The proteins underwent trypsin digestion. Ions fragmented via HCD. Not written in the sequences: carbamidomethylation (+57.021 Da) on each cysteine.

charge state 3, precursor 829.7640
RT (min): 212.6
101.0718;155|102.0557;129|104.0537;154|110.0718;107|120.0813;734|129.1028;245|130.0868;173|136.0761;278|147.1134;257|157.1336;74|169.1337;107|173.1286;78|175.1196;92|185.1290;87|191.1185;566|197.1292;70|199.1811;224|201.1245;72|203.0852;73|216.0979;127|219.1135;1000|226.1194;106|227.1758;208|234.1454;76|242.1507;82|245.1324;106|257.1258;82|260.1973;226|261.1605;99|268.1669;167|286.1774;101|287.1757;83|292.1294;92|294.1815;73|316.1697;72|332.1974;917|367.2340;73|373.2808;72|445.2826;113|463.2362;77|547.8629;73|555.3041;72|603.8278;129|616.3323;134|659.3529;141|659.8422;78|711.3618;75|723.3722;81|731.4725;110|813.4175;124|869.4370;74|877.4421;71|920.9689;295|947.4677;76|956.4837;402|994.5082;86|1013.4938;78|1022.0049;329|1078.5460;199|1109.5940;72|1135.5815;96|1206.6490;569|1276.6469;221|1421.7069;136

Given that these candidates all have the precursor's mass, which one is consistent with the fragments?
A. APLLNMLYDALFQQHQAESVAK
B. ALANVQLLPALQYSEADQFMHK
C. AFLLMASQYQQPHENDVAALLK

Answer: C

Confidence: firm
Peak identities: {"y1": 147.1134, "y2": 260.1973, "y3": 373.2808, "y10": 1109.5940, "y10++": 555.3041, "y11": 1206.6490, "y11++": 603.8278, "y14++": 813.4175, "y15++": 877.4421, "y16++": 920.9689, "y17++": 956.4837, "y18++": 1022.0049, "y19++": 1078.5460, "b2": 219.1135, "b3": 332.1974, "b4": 445.2826, "y1-H2O": 129.1028, "y1-NH3": 130.0868, "y13-NH3++": 723.3722, "y17-H2O++": 947.4677, "a2": 191.1185, "AL-CO internal": 157.1336, "AL internal": 185.1290, "LL-CO internal": 199.1811, "MA internal": 203.0852, "SQ internal": 216.0979, "QP internal": 226.1194, "LL internal": 227.1758, "VAA internal": 242.1507, "LM internal": 245.1324, "QQ internal": 257.1258, "FL internal": 261.1605, "QY internal": 292.1294, "LMA internal": 316.1697, "immonium Q": 101.0718, "immonium E": 102.0557, "immonium M": 104.0537, "immonium H": 110.0718, "immonium F": 120.0813, "immonium Y": 136.0761}